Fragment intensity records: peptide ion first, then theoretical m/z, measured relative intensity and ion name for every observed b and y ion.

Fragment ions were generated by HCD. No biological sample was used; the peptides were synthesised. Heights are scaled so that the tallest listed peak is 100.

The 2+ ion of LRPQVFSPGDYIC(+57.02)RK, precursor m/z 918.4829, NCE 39
147.1128 22 y1
270.1924 54 b2
463.2446 15 y3
739.3920 67 y5
828.4727 22 b7
1008.4931 22 y8
1095.5251 13 y9
1097.5739 100 b10
1242.5936 24 y10
1260.6372 15 b11
1566.7733 30 y13

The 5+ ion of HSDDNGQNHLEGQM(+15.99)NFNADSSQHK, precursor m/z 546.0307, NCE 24
147.1128 5 y1
225.0982 5 b2
250.1348 2 y4(2+)
284.1717 6 y2
285.1012 11 b5(2+)
293.6508 18 y5(2+)
313.6119 5 b6(2+)
340.1252 6 b3
345.1614 3 y9(3+)
351.1643 4 y6(2+)
377.6412 2 b7(2+)
386.6828 11 y7(2+)
412.2303 3 y3
416.5060 2 b11(3+)
432.1875 17 y11(3+)
435.5132 4 b12(3+)
443.7043 50 y8(2+)
455.1521 29 b4
478.1994 3 b13(3+)
499.2623 11 y4
503.1921 16 b9(2+)
517.2385 54 y9(2+)
527.2112 28 b14(3+)
559.7341 14 b10(2+)
569.1950 10 b5
574.2599 81 y10(2+)
586.2944 24 y5
614.2483 7 b16(3+)
624.2554 47 b11(2+)
626.2165 9 b6
647.7776 62 y11(2+)
652.2626 11 b17(3+)
652.7662 54 b12(2+)
658.2904 5 y17(3+)
675.9417 3 b18(3+)
701.3213 30 y6
716.7955 100 b13(2+)
719.9838 10 y19(3+)
772.3584 20 y7
790.3132 11 b14(2+)
847.3346 8 b15(2+)
868.3180 3 b8
886.4013 22 y8
1033.4697 4 y9

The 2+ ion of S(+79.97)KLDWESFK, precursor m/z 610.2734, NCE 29
147.1128 22 y1
294.1812 16 y2
296.1006 3 b2
381.2133 23 y3
409.1847 2 b3
462.7267 3 y7(2+)
510.2558 10 y4
526.7742 11 y8(2+)
696.3351 27 y5
811.3621 88 y6
924.4462 100 y7